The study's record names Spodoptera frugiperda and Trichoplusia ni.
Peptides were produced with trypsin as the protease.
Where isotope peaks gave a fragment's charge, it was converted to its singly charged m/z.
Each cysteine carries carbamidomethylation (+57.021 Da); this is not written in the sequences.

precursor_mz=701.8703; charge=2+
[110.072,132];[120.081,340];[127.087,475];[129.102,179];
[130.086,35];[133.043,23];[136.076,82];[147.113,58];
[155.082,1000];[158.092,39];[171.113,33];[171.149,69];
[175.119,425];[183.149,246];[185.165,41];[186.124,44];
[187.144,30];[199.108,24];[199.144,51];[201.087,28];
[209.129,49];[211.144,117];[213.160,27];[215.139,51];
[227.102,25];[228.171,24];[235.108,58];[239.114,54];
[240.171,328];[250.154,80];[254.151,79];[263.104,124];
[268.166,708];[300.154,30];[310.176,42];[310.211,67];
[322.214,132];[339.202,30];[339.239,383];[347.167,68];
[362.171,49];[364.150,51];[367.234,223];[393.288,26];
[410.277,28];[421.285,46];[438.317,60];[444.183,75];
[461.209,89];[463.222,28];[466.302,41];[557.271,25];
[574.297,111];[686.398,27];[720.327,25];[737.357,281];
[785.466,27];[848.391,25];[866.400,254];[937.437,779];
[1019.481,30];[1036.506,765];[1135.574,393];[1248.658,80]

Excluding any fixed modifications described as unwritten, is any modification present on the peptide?
Modifications to report: none.

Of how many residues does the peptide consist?
13 amino acid residues.

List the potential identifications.
GPIVVAEYLNGDR [almost certain, 99%]

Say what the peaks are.
  127.087 a2
  136.076 imm Y
  155.082 b2
  158.092 y1-NH3
  171.113 int VA
  171.149 int VV-CO
  175.119 y1
  183.149 int PI-CO
  185.165 int IV-CO
  199.144 int VV
  201.087 int AE
  211.144 int PI
  213.160 int IV
  240.171 a3
  250.154 b3-H2O
  268.166 b3
  300.154 int VAE
  310.211 int PIV
  339.239 a4
  347.167 y3
  364.150 int AEY
  367.234 b4
  444.183 y4-NH3
  461.209 y4
  463.222 int VAEY
  466.302 b5
  557.271 y5-NH3
  574.297 y5
  720.327 y6-NH3
  737.357 y6
  848.391 y7-H2O
  866.400 y7
  937.437 y8
  1019.481 y9-NH3
  1036.506 y9
  1135.574 y10
  1248.658 y11

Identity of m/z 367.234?
The peak at m/z 367.234 comes from b4, that is, the first 4 residues (GPIV), charge 1+.

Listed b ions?
b2, b3, b4 and b5.